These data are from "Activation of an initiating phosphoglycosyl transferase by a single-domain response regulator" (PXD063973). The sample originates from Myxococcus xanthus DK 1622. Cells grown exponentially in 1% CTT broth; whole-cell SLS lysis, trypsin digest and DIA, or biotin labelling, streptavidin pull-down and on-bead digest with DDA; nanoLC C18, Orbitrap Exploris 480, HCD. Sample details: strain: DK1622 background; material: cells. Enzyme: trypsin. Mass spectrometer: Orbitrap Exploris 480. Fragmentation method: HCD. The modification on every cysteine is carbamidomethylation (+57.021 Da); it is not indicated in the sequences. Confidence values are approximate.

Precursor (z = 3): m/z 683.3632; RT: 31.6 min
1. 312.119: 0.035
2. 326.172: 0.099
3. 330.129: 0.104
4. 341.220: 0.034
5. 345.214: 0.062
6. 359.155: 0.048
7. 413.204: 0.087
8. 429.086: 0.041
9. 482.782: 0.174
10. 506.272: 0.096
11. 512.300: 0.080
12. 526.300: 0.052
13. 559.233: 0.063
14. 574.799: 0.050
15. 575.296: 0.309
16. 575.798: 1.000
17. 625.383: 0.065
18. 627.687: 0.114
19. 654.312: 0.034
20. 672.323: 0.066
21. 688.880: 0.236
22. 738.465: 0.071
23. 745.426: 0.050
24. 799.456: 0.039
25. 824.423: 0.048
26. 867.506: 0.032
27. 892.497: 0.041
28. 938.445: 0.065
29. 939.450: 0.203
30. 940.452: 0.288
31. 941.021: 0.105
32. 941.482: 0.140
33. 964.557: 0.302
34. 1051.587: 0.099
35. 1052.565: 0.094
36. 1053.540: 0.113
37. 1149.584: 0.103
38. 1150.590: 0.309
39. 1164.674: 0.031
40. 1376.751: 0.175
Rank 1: TQEEAIPDLSPELLSLHR - 0.99
PTMs: none | Theoretical neutral mass: 2047.0586 Da | Mass error: +4.5 ppm | Share of listed intensity explained: 37% | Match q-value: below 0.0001 | Protein: histidine kinase (MXAN_0245, Q1DFP7) | Residues: 241-258 | Organism: Myxococcus xanthus
Fragment assignments: EEA-18 internal = 312.119; IPD internal = 326.172; EEA internal = 330.129; b3 = 359.155; PDLS internal = 413.204; y8^2 = 482.782; y4 = 512.300; y9^2 = 526.300; b5 = 559.233; y5 = 625.383; b6-18 = 654.312; b6 = 672.323; y12^2 = 688.880; y6 = 738.465; y13^2 = 745.426; y7 = 867.506; y8 = 964.557; y9 = 1051.587; y10 = 1164.674; y12 = 1376.751